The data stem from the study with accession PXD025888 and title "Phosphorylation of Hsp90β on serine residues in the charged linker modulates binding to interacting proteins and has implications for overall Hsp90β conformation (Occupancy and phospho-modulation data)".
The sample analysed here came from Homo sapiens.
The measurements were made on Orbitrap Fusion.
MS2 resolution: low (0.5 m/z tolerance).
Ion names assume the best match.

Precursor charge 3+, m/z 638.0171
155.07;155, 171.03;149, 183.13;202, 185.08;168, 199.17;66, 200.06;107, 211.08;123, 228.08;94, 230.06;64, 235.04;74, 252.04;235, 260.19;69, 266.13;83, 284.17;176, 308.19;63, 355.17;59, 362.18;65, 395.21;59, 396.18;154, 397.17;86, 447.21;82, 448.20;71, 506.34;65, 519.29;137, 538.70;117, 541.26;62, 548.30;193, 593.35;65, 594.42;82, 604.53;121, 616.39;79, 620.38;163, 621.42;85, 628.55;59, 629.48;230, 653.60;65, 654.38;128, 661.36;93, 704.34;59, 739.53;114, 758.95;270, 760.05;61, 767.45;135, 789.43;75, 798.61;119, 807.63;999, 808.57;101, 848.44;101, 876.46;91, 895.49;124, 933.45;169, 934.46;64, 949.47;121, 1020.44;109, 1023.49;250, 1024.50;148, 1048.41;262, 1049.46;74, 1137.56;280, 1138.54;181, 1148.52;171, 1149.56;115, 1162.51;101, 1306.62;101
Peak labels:
155.07 → y1
171.03 → b2
260.19 → y4^2
396.18 → b4
447.21 → b9^2
506.34 → y15^3
519.29 → y4
538.70 → y16^3
704.34 → y6
758.95 → y15^2
798.61 → y16-H2O^2
807.63 → y16^2
848.44 → y8
949.47 → y9
1020.44 → y10
1148.52 → y11
1149.56 → y11 iso1
1306.62 → y13
Sequences that fit:
1. VAQPPLSAQATGSGQPTR(+10.01)K(+8.01) (0.99)
Modifications: a heavy SILAC label on R18 and a heavy SILAC label on K19
Chemical formula: C68[13C]12H136N20[15N]6O27
Theoretical neutral mass: 1911.0293 Da
Intensity explained: 36%
Cleavages seen: 11 of 18
Protein: E3 ubiquitin-protein ligase ZNF598 (ZNF598, Q86UK7)
Protein positions: 516-534
Organism: Homo sapiens
Measured neutral mass: 1911.029 Da